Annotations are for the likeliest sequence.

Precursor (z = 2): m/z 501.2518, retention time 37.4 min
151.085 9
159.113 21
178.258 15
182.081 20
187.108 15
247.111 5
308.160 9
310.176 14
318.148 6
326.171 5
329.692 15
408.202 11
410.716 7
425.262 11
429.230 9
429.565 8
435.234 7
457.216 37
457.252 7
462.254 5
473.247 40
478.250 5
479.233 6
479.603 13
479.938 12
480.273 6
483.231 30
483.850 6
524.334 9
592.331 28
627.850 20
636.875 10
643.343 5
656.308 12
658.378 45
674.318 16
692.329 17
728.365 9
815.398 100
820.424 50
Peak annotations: 815.398 y7, 820.424 b8, 159.113 a2, 182.081 y1, 692.329 b7, 674.318 b7-H2O, 187.108 b2, 310.176 y2, 408.202 y7^2, 728.365 y6, 410.716 b8^2
Suggested sequence: SVSGM(ox)TLKY
Estimated confidence: almost certain
PTMs: oxidation on M5
Elemental formula: C43H72N10O15S
Precursor error: -0.9 ppm
Intensity explained: 42%
Bond coverage: 4 of 8
Protein: Zinc finger MYM-type protein 4 (ZMYM4, Q5VZL5)
Protein positions: 1199-1207
Organism: Homo sapiens
Precursor neutral mass: 1000.489 Da

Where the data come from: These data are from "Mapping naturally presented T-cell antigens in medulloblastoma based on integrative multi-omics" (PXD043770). The biological material was derived from Homo sapiens. Conditions of this sample: material: brain tumor tissue; clinical group: medulloblastoma; extract: HLA class I immunoprecipitation (W6/32). Take into account that no protease digestion was applied to these peptides. Mass spectrometer: Orbitrap Fusion Lumos. Fragmentation method: CID.